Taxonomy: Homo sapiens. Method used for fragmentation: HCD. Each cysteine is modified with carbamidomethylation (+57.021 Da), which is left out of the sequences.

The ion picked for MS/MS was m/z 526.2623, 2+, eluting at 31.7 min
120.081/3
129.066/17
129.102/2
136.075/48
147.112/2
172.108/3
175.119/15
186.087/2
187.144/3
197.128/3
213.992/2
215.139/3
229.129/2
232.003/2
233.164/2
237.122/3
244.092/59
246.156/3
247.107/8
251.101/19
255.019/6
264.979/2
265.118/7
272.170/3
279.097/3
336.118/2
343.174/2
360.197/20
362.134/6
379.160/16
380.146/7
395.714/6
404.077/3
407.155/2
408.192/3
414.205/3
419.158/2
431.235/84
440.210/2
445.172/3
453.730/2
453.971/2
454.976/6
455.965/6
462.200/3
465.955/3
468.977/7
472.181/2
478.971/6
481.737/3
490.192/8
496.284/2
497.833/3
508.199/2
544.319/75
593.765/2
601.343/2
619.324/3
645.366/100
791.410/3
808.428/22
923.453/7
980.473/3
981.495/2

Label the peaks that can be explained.
175.119 = y1 +R, 246.156 = y2 +A, 360.197 = y3 +N, 431.235 = y4 +A, 544.319 = y5 +I, 645.366 = y6 +T, 808.428 = y7 +Y, 923.453 = y8 +D, 980.473 = y9 +G, 129.066 = b2 +AG, 244.092 = b3 +D, 407.155 = b4 +Y, 508.199 = b5 +T, 229.129 = y2-17, 343.174 = y3-17, 414.205 = y4-17, 791.410 = y7-17, 395.714 = y7-18^2+, 481.737 = y9-18^2+, 490.192 = b5-18, 379.160 = a4, 186.087 = int AN, 187.144 = int TI-28, 197.128 = int TI-18, 215.139 = int TI, 237.122 = int YT-28, 247.107 = int YT-18, 251.101 = int DY-28, 265.118 = int YT, 279.097 = int DY, 336.118 = int GDY, 362.134 = int DYT-18, 380.146 = int DYT, 136.075 = immonium Y

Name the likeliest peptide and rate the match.
#1 AGDYTIANAR: confident

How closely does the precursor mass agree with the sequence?
Calculation gives m/z 526.2620, hence an error of +0.6 ppm.

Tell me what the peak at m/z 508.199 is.
The peak at m/z 508.199 belongs to b5, i.e. the first 5 residues (AGDYT), charge 1+.

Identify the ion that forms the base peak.
The signal at m/z 645.366 is annotated y6: the last 6 residues (TIANAR), charge 1+.

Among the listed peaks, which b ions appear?
b2, b3, b4 and b5.